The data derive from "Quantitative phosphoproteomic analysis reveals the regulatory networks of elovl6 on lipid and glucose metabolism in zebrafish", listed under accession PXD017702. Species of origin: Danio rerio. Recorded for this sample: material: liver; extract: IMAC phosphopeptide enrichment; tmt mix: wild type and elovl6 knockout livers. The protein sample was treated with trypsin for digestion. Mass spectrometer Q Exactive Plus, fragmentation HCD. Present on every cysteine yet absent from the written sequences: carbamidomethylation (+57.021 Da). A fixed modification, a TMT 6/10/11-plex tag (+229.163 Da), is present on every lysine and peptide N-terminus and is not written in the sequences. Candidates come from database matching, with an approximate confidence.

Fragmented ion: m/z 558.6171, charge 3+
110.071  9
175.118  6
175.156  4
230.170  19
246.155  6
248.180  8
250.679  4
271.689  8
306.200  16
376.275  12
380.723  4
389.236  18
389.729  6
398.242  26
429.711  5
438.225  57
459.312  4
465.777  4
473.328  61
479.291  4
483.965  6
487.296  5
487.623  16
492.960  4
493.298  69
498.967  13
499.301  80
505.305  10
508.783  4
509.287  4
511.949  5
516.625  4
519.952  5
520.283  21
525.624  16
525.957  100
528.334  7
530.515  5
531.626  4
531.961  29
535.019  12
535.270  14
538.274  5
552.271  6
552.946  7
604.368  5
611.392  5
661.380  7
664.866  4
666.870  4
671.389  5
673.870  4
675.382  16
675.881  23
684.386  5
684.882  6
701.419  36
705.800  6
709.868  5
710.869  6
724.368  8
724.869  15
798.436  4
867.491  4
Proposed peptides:
  RRS[Phospho]PS[Phospho]PMPK (secure)
PTMs: phosphorylation on S3 and phosphorylation on S5
Calculated monoisotopic mass: 1672.8291 Da
Mass error: +0.2 ppm
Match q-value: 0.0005
Source protein: Serine/arginine repetitive matrix protein 1 (srrm1, E7F1X7)
Residues: 566-574
Protein's organism: Danio rerio
Precursor neutral mass: 1672.829 Da
Peak assignments: 230.17 = intact tag, 271.69 = b2 2+, 306.20 = b3-H3PO4 2+, 376.28 = y1, 438.23 = b5-H3PO4 2+, 473.33 = y2, 525.96 = precursor-H3PO4 3+, 552.27 = b7-H3PO4 2+, 604.37 = y3, 611.39 = b3-H3PO4, 701.42 = y4, 867.49 = y6-H3PO4